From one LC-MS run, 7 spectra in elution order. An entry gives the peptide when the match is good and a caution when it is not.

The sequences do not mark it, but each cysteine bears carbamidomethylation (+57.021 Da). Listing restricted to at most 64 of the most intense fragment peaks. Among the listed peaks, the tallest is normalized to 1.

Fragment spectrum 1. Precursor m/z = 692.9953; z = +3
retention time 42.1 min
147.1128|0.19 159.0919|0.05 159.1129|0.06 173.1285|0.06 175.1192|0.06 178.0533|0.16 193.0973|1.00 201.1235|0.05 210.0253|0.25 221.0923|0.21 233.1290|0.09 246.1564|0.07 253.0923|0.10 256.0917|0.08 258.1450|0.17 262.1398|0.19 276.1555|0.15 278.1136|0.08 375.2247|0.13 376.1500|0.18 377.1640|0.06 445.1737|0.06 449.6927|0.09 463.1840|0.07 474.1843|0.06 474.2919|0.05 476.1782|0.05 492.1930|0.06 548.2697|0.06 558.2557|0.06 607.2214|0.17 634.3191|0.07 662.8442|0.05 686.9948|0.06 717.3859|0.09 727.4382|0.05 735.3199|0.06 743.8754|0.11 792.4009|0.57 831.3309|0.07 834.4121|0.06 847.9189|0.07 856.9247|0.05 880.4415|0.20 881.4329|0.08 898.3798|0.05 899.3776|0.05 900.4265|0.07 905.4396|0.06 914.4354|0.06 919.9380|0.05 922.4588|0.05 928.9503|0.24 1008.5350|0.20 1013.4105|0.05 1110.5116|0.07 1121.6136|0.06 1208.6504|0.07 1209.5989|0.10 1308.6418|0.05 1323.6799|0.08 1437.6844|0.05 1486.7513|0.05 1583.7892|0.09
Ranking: {"ISDKADNFNSRSGSFFER": "tentative"}
Interpreted peaks: a2+ (173.1285); y1+ (175.1192); b2+ (201.1235); b5++ (258.1450); precursor-H2O+++ (686.9948); y15++ (881.4329)

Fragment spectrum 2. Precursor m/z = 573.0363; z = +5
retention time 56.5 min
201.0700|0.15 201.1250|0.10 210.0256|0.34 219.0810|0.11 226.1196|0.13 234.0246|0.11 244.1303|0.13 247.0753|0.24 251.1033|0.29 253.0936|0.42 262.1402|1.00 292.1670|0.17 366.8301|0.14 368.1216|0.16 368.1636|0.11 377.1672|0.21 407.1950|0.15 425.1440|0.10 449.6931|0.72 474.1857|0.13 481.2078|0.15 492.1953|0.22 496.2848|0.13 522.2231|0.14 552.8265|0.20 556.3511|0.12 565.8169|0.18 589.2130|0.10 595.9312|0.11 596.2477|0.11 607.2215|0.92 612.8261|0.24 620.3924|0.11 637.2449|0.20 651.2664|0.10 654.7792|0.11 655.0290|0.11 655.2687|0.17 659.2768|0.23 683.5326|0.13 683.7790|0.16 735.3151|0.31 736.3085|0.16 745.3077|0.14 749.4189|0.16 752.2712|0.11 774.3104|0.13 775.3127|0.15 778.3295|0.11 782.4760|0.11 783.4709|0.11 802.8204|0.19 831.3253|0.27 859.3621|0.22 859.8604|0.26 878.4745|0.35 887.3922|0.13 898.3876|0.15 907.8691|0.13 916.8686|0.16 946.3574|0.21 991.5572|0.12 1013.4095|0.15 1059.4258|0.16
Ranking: no peptide assigned

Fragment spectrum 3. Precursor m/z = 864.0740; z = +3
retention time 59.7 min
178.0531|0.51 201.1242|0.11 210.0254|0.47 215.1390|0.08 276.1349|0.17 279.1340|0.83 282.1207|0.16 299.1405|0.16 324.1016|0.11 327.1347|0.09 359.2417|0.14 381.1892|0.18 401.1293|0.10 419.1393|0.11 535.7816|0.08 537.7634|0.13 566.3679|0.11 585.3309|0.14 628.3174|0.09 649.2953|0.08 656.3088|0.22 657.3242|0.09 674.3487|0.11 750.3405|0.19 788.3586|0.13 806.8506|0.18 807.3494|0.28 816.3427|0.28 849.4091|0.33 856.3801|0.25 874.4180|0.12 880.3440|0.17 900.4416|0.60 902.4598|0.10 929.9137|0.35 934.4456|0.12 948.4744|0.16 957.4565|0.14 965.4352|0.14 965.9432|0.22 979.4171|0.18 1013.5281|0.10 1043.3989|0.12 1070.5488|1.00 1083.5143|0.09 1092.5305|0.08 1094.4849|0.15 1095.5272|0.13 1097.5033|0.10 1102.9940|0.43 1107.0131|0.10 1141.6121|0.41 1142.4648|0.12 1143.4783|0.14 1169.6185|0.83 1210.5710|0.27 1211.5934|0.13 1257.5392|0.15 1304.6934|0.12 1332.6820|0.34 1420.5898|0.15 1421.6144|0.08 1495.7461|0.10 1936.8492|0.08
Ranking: none found

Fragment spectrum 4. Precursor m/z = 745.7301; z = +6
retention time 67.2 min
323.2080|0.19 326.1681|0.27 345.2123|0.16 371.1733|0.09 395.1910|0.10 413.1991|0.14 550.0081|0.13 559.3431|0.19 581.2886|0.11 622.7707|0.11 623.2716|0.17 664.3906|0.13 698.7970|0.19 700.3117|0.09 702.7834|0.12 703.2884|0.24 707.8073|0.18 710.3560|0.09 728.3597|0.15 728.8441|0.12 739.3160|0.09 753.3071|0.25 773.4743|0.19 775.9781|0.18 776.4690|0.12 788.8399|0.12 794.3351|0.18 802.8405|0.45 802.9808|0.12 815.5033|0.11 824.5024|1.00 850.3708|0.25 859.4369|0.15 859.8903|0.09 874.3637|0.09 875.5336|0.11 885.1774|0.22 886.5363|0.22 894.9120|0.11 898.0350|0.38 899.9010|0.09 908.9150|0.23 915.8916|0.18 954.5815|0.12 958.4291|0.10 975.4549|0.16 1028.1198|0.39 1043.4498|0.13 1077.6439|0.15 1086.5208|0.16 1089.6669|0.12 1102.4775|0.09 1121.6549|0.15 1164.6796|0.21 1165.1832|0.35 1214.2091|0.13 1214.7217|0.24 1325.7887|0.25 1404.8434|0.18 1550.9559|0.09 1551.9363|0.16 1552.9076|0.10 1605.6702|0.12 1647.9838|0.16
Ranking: {"IVPRDCGCKPCICTVPEVSSVFIFPPKPKDVLTITLTPK": "fairly confident"}
Modifications: only the fixed ones
Monoisotopic mass: 4468.3395 Da
Precursor mass error: -0.6 ppm
Bond coverage: 17 of 38
Interpreted peaks: int PPK (323.2080); int VPE (326.1681); y3+ (345.2123); int PCI (371.1733); b10+++ (395.1910); int PEVS (413.1991); y15+++ (550.0081); y5+ (559.3431); b12++ (728.8441); y7+ (773.4743); y14++ (775.9781); y15-H2O++ (815.5033); y15++ (824.5024); b14-H2O++ (850.3708); y24+++ (885.1774); y16++ (898.0350); b15-H2O++ (899.9010); b15++ (908.9150); y17++ (954.5815); b8+ (958.4291); y18++ (1028.1198); y19++ (1077.6439); b9+ (1086.5208); y21++ (1164.6796); y21++ isotope (1165.1832); y22++ (1214.2091); y12+ (1325.7887); y14+ (1550.9559); y15+ (1647.9838)

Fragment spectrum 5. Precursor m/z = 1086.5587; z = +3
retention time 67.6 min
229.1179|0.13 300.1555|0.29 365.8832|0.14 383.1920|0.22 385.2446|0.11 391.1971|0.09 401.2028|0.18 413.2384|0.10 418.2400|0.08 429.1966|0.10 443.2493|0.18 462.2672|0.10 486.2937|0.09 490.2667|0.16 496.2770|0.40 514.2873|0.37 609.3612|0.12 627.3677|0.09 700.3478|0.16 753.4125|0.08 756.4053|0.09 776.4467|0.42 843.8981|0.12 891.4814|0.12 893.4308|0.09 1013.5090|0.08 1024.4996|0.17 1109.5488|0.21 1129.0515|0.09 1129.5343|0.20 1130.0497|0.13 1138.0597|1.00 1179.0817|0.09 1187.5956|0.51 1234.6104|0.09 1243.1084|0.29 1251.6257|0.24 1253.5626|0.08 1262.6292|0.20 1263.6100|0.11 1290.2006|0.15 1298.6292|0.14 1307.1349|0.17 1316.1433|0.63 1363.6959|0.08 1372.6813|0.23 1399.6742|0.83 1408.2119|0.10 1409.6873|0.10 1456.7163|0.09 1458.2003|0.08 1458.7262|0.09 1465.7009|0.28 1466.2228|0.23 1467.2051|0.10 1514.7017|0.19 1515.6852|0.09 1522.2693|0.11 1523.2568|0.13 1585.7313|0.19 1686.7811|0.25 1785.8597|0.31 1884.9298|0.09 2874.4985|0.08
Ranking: {"TILDAIEQVGGIYVVTADHGNAEDMVKRDK": "confident"}
Modifications: none
Monoisotopic mass: 3256.6398 Da
Precursor mass error: +4.4 ppm
Bond coverage: 21 of 29
Interpreted peaks: int LD (229.1179); int LDA (300.1555); int GGIY (391.1971); int ILDA (413.2384); y3+ (418.2400); int DAIE (429.1966); b4+ (443.2493); a5+ (486.2937); b5-H2O+ (496.2770); b5+ (514.2873); b6-H2O+ (609.3612); b6+ (627.3677); y12++ (700.3478); b7+ (756.4053); y6+ (776.4467); y15++ (843.8981); y7+ (891.4814); y16++ (893.4308); y18++ (1024.4996); y20++ (1109.5488); y21-H2O++ (1129.0515); y21-NH3++ (1129.5343); y21++ (1138.0597); y22-NH3++ (1179.0817); y22++ (1187.5956); y23-NH3++ (1243.1084); y23++ (1251.6257); y11+ (1262.6292); b25-NH3++ (1298.6292); b25++ (1307.1349); y24++ (1316.1433); y25-H2O++ (1363.6959); y25++ (1372.6813); y12+ (1399.6742); y26++ (1408.2119); y27-H2O++ (1456.7163); y27++ (1465.7009); y13+ (1514.7017); y28++ (1522.2693); y14+ (1585.7313); y15+ (1686.7811); y16+ (1785.8597); y17+ (1884.9298)

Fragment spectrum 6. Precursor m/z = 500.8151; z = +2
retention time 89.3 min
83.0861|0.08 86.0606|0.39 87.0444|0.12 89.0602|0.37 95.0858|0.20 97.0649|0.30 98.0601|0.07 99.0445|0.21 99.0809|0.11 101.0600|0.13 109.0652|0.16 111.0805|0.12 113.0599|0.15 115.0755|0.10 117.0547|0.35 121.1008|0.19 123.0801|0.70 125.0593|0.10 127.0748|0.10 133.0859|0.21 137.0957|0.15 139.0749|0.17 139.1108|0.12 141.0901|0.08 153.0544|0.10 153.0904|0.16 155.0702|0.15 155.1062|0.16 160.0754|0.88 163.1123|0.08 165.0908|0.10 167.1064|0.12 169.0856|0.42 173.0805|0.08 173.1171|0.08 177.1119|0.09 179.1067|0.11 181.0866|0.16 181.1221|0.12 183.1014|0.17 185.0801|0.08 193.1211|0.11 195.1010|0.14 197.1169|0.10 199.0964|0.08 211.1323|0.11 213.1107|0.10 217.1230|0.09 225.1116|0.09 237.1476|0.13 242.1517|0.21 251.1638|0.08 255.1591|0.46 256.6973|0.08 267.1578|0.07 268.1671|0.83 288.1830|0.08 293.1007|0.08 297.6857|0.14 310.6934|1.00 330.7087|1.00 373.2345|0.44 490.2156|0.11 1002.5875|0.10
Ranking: no confident match

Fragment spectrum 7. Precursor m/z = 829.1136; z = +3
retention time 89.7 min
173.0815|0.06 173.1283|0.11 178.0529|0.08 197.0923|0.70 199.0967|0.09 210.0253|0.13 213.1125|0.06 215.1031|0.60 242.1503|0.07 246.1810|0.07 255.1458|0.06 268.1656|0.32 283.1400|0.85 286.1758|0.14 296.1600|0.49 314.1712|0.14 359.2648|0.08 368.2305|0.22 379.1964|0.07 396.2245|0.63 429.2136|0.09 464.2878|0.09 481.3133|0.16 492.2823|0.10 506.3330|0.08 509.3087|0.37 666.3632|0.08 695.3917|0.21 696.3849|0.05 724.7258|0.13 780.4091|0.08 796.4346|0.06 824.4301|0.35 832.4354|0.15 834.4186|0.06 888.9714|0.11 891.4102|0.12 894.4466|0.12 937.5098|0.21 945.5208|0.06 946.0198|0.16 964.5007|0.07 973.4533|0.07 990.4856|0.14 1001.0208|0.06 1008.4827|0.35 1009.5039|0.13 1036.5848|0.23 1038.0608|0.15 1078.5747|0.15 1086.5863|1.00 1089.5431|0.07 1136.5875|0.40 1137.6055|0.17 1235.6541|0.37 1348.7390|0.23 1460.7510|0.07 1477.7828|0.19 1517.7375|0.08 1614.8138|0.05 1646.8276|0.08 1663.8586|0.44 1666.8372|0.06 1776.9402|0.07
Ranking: {"[Acetyl]-ATVPGQLIWEIVKNNNCFLVK": "confident"}
Modifications: acetylation on the N-terminus
Monoisotopic mass: 2484.3199 Da
Precursor mass error: -0.4 ppm
Bond coverage: 17 of 20
Protein's organism: Arabidopsis thaliana
Interpreted peaks: b2-H2O+ (197.0923); b2+ (215.1031); int QL (242.1503); y2+ (246.1810); int PGQ (283.1400); a3+ (286.1758); b3-H2O+ (296.1600); b3+ (314.1712); y3+ (359.2648); int PGQL (396.2245); int IWE (429.2136); y4+ (506.3330); int PGQLI (509.3087); y5+ (666.3632); int PGQLIW (695.3917); y18+++ (724.7258); y6+ (780.4091); b14++ (796.4346); y13++ (832.4354); y14++ (888.9714); y7+ (894.4466); y15++ (945.5208); y16-NH3++ (1001.0208); y8+ (1008.4827); y17++ (1038.0608); y18++ (1086.5863); y9+ (1136.5875); b10+ (1137.6055); y10+ (1235.6541); y11+ (1348.7390); y12-NH3+ (1460.7510); y12+ (1477.7828); y13-NH3+ (1646.8276); y13+ (1663.8586); y14+ (1776.9402)

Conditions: Sample: Arabidopsis thaliana. Recorded for this sample: strain: Col-0; material: seedlings; time: 2 weeks old. Proteins were cut into peptides with trypsin. Instrument used: Q Exactive. Fragmentation used: HCD.